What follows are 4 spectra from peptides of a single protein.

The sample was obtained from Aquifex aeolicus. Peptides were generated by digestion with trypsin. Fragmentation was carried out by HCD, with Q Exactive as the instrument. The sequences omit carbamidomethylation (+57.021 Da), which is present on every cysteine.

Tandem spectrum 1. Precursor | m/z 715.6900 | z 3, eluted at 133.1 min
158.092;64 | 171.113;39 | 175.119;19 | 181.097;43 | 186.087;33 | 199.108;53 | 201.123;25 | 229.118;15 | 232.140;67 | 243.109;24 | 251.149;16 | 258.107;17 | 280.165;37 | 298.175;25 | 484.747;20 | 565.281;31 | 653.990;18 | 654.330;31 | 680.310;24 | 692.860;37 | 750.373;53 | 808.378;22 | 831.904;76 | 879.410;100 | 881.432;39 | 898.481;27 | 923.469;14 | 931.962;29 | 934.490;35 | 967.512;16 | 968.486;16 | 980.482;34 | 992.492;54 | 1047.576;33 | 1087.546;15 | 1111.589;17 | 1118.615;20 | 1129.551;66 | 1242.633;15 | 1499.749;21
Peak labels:
y1: 175.119
y2: 232.140
y5: 680.310
y6: 808.378
y7: 879.410
y8: 992.492
y9: 1129.551
y9(2+): 565.281
y10: 1242.633
y12(2+): 692.860
y13: 1499.749
y13(2+): 750.373
y14(2+): 831.904
y15(2+): 881.432
y16(2+): 931.962
y17(2+): 980.482
y17(3+): 653.990
b2: 186.087
a2: 158.092
internal-PT-CO: 171.113
internal-PT-H2O: 181.097
internal-PT: 199.108
internal-TV: 201.123
internal-IH: 251.149
internal-N(deam)AA: 258.107
internal-PTV-H2O: 280.165
internal-PTV: 298.175
y17(3+) isotope: 654.330
Best hit: NAPTVYN(deam)AAIHIAQFWDGR
P(correct): 99%

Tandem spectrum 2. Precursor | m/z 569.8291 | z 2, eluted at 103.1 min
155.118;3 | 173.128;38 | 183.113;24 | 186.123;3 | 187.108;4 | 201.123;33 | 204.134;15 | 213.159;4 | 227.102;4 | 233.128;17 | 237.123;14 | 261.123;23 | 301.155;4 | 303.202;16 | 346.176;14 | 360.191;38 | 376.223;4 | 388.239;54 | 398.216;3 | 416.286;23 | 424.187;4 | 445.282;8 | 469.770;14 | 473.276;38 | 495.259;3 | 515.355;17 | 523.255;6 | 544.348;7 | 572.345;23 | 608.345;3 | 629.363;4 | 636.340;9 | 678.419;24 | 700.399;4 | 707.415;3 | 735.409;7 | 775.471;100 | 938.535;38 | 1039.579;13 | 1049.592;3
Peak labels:
y2: 204.134
y3: 303.202
y4: 416.286
y5: 515.355
y6: 678.419
y7: 775.471
y7(2+): 388.239
y8: 938.535
y8(2+): 469.770
y9: 1039.579
b2: 201.123
y2-H2O: 186.123
y2-NH3: 187.108
b2-H2O: 183.113
b3-H2O: 346.176
a2: 173.128
internal-VL: 213.159
internal-YP-CO: 233.128
internal-YP: 261.123
internal-PYV: 360.191
internal-YVL: 376.223
internal-YPY: 424.187
internal-PYVL: 473.276
internal-YPYV: 523.255
internal-PYVLV: 572.345
internal-PYVLVG: 629.363
Best hit: VTYPYVLVGK
P(correct): 99%

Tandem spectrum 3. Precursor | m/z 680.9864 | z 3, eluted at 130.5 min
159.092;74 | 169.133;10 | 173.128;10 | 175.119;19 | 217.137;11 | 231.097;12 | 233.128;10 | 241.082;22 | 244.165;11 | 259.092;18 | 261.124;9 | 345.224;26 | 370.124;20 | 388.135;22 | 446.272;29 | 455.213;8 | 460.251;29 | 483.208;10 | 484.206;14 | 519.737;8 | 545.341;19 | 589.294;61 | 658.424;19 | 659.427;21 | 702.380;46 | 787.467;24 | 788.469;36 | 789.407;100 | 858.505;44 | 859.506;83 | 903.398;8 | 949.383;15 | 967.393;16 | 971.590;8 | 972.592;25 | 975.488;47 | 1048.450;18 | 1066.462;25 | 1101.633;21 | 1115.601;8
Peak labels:
y1: 175.119
y3: 345.224
y4: 460.251
y5: 589.294
y6: 702.380
y7: 789.407
y8: 975.488
b2: 261.124
b8: 967.393
b8(2+): 484.206
b9: 1066.462
b8-H2O: 949.383
b9-H2O: 1048.450
a2: 233.128
imm(W): 159.092
Best hit: YPYFHDGSVWSLEDAVR
P(correct): 99%

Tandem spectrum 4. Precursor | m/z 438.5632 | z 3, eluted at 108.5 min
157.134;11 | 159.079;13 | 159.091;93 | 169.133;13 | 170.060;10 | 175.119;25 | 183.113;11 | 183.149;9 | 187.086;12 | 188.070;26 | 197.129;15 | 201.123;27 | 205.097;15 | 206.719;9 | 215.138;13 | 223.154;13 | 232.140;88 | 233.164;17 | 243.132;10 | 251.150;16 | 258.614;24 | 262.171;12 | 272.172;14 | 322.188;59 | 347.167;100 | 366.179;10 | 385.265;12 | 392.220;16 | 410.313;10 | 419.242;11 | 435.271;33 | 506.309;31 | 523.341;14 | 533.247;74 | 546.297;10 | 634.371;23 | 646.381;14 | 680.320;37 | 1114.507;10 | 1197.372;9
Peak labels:
y1: 175.119
y2: 232.140
y3: 347.167
y4: 533.247
y5: 680.320
b3: 322.188
b4: 435.271
b5: 506.309
b6: 634.371
y4-NH3(2+): 258.614
a2: 157.134
internal-IH-CO: 223.154
internal-IH: 251.150
imm(W): 159.091
Best hit: AIHIAQFWDGR
P(correct): 99%

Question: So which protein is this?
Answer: Cytochrome c peroxidase (cpx, O66533).

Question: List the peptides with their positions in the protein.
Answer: NAPTVYNAAIHIAQFWDGR (101-119), AIHIAQFWDGR (109-119), VTYPYVLVGK (244-253), YPYFHDGSVWSLEDAVR (287-303).

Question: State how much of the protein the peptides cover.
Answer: 46 of the 355 residues, or 13%.